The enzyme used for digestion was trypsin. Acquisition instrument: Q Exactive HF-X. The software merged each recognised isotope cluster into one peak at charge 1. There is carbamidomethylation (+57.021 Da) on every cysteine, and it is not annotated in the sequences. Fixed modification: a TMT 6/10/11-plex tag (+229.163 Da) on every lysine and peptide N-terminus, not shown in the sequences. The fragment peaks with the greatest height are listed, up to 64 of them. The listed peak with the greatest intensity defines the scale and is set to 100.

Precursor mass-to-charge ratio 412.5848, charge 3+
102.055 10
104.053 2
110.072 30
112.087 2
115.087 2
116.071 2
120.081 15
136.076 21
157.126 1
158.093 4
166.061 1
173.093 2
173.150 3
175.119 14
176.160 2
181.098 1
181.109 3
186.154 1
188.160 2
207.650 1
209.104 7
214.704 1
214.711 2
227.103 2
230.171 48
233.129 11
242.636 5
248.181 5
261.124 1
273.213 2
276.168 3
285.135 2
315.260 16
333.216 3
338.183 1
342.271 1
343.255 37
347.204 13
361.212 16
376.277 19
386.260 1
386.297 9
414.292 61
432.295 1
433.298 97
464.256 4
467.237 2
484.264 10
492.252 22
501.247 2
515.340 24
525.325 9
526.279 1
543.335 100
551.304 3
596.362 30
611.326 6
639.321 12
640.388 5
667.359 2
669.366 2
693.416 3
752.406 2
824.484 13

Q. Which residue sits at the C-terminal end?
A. K = lysine.

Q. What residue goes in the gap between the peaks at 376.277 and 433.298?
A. Between the peaks lies a gap of 57.021, matching glycine (G), for which the residue mass is 57.021.

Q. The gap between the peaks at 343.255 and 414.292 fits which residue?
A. The gap equals 71.037 and corresponds to alanine (A), which has a residue mass of 71.037.

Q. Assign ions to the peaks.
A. imm(E) 102.06; imm(Y) 136.08; int(EP) 227.10; intact tag 230.17; int(PY-CO) 233.13; int(PY) 261.12; a1 315.26; b1 343.26; y1 376.28; a2 386.30; b2 414.29; y2 433.30; a3 515.34; b3-H2O 525.33; b3 543.34; y3 596.36; b4 640.39; y4 693.42

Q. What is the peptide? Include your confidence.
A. LAEPYGK
ID confidence: 0.99

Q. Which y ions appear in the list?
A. y1, y2, y3 and y4.

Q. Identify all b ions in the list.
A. b1, b2, b3 and b4.

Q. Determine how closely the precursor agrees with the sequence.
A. The error is -0.1 ppm relative to the theoretical m/z of 412.5848.